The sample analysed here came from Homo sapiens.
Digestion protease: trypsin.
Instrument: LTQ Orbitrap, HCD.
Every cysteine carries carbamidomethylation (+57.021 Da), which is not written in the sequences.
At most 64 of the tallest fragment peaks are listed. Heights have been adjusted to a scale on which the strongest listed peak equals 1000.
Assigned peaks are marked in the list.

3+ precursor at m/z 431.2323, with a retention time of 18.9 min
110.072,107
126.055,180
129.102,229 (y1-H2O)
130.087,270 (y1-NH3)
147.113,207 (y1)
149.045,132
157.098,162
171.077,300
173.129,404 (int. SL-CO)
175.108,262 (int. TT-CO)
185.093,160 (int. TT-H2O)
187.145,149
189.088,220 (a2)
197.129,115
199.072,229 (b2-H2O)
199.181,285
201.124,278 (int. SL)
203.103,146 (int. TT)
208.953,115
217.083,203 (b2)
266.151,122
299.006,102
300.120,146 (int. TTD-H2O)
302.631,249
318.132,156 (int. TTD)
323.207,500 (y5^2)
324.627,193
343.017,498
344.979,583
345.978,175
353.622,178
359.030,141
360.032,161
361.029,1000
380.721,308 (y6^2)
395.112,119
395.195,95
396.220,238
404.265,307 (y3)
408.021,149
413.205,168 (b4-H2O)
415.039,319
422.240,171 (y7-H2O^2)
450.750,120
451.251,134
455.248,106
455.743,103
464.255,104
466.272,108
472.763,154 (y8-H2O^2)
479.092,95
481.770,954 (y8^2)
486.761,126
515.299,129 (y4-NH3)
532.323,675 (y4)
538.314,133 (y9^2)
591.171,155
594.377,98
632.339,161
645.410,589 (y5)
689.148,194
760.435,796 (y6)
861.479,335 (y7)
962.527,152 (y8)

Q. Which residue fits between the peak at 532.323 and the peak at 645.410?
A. The step is 113.087; leucine or isoleucine (L/I) has residue mass 113.084 and matches it.

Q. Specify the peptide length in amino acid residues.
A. Residues: 11.

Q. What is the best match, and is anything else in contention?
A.
- ESLTTDLQTRK (very strong)

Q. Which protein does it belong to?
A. Polycomb protein SUZ12 (SUZ12, Q15022), residues 404 to 414.

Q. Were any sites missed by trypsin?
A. No cut occurred after R10, so the count is 1.

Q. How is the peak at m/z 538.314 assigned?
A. m/z 538.314 is y9^2: the last 9 residues (LTTDLQTRK), charge 2+.

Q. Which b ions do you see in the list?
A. b2.